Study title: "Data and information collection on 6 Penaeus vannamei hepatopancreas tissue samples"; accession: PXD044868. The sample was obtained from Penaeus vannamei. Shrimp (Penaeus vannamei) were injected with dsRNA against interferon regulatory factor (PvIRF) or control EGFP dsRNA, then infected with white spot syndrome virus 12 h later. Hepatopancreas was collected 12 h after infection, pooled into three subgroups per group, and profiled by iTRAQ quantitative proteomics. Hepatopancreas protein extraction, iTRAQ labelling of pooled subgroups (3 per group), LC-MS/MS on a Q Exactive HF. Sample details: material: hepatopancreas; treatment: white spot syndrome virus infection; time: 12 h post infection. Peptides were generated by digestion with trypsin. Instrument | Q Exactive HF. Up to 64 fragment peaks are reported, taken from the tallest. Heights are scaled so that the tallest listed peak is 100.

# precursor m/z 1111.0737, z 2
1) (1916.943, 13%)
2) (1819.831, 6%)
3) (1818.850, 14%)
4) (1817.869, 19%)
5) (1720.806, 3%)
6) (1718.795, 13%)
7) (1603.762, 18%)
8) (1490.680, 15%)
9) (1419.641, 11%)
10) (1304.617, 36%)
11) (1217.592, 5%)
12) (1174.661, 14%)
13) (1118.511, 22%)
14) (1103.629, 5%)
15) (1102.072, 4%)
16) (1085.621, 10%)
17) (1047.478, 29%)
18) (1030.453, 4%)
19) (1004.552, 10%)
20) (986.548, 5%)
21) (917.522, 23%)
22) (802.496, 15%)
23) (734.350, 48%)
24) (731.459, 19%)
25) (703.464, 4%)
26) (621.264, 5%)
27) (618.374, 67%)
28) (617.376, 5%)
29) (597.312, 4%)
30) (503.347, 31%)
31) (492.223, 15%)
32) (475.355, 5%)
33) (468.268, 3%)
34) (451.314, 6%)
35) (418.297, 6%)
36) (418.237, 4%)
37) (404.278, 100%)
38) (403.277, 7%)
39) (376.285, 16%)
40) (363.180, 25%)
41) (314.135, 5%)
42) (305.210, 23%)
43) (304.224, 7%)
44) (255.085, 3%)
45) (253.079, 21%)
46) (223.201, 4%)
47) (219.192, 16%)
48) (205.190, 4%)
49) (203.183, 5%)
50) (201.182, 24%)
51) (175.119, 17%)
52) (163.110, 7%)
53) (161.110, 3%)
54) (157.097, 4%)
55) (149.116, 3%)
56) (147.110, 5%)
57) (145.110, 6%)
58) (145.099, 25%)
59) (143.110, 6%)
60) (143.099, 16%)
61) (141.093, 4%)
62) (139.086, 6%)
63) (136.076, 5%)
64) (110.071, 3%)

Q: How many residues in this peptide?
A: The peptide has 18 residues.

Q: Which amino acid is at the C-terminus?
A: It is arginine (R).

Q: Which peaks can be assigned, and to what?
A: y1 = 175.12 | y3 = 363.18 | y4 = 492.22 | y5 = 621.26 | y6 = 734.35 | y9 = 1047.48 | y10 = 1118.51 | y11 = 1217.59 | y12 = 1304.62 | y13 = 1419.64 | y14 = 1490.68 | y15 = 1603.76 | y16 = 1718.80 | y17 = 1817.87 | b1 = 404.28 | b2 = 503.35 | b3 = 618.37 | b4 = 731.46 | b5 = 802.50 | b6 = 917.52 | b7 = 1004.55 | b8 = 1103.63 | b9 = 1174.66 | y9-17 = 1030.45 | b7-18 = 986.55 | b8-18 = 1085.62 | a1 = 376.29 | a2 = 475.36 | a4 = 703.46 | precursor-18^2+ = 1102.07 | int PTD = 314.14 | intact tag = 305.21

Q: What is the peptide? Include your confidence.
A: [+304.2054]-VVDLADSVAPTDIEEGMR
How sure: very high, 99%
Next best: none found

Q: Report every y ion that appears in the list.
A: y1, y3, y4, y5, y6, y9, y10, y11, y12, y13, y14, y15, y16 and y17.

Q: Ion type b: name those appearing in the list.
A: b1, b2, b3, b4, b5, b6, b7, b8 and b9.

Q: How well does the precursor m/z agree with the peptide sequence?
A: Theoretical m/z = 1111.0698, thus error = +3.5 ppm.